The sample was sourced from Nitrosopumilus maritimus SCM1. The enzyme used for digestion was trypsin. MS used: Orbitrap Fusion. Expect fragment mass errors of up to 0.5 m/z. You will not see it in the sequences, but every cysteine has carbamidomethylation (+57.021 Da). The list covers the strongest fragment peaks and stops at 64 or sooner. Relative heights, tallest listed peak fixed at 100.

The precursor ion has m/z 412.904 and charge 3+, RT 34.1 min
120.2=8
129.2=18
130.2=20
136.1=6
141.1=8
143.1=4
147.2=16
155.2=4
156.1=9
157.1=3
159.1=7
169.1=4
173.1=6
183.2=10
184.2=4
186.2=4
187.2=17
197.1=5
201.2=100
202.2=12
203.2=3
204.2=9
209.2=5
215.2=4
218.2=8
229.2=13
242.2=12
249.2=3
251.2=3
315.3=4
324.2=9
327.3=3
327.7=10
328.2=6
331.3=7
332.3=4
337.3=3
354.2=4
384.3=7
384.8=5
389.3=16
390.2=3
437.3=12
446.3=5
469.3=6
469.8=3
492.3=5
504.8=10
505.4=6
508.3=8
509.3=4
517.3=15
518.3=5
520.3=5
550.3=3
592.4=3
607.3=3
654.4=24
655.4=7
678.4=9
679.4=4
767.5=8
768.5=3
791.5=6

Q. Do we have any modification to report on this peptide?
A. No modification to report.

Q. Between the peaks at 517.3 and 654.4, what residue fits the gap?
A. The gap amounts to 137.1; the matching residue is histidine (H) at residue mass 137.1.

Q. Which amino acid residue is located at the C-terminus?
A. Lysine, written K.

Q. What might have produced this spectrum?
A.
1. DLAGLIHADIAK - confident

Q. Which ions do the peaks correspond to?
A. y_1 +K (147.2), y_2 +A (218.2), y_3 +I (331.3), y_4 +D (446.3), y_5 +A (517.3), y_6 +H (654.4), y_6^2 (327.7), y_7 +I (767.5), y_7^2 (384.3), y_9^2 +GL (469.3), y_10^2 +A (504.8), b_2 +DL (229.2), b_8 (791.5), y_1-18 (129.2), y_1-17 (130.2), a_2 (201.2), y_5 isotope (518.3), y_6 isotope (655.4), y_7 isotope (768.5)

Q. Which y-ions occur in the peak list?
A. y1, y2, y3, y4, y5, y6, y7, y9 and y10.

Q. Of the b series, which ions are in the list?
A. b2 and b8.